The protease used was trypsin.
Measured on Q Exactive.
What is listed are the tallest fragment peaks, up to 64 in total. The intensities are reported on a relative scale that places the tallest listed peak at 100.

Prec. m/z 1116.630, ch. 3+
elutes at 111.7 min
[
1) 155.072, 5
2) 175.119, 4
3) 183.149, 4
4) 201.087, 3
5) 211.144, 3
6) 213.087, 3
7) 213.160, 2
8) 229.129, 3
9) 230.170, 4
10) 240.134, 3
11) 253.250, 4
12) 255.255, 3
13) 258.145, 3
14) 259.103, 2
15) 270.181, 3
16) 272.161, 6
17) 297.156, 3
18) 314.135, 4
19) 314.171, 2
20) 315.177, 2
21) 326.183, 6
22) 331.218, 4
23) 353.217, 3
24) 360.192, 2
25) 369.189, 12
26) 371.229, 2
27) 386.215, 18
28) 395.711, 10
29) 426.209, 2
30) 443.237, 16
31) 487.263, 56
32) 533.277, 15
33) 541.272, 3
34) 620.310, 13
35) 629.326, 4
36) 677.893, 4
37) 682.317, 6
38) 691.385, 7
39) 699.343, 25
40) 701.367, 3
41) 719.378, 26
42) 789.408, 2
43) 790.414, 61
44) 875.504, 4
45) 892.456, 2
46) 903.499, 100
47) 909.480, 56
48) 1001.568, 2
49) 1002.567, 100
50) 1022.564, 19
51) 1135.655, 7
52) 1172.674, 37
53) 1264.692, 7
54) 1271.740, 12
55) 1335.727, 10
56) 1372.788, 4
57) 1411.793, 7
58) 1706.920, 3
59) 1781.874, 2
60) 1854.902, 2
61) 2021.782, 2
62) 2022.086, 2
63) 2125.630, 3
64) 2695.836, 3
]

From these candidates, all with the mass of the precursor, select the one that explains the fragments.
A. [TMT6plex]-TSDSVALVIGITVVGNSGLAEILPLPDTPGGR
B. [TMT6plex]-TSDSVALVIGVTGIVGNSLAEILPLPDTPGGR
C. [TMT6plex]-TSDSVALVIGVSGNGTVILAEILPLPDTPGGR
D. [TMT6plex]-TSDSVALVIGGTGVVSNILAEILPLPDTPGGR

Best fit: B

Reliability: 0.99
Marked peaks:
175.119  y1
183.149  internal LP-CO
201.087  internal AE
211.144  internal LP
213.087  internal PD
213.160  internal LV
230.170  tag ion
240.134  internal SVA-H2O
258.145  internal SVA
259.103  internal GNS
270.181  internal VIG
272.161  internal TGI
314.135  internal PDT
314.171  internal LAE
331.218  b1
369.189  y4-NH3
371.229  internal SVAL
386.215  y4
487.263  y5
533.277  b3
620.310  b4
682.317  y7-NH3
691.385  a5
699.343  y7
701.367  b5-H2O
719.378  b5
790.414  b6
875.504  a7
892.456  y9-NH3
903.499  b7
909.480  y9
1002.567  b8
1022.564  y10
1135.655  y11
1172.674  b10
1264.692  y12
1271.740  b11
1335.727  y13
1372.788  b12
1411.793  b13-H2O
1706.920  y17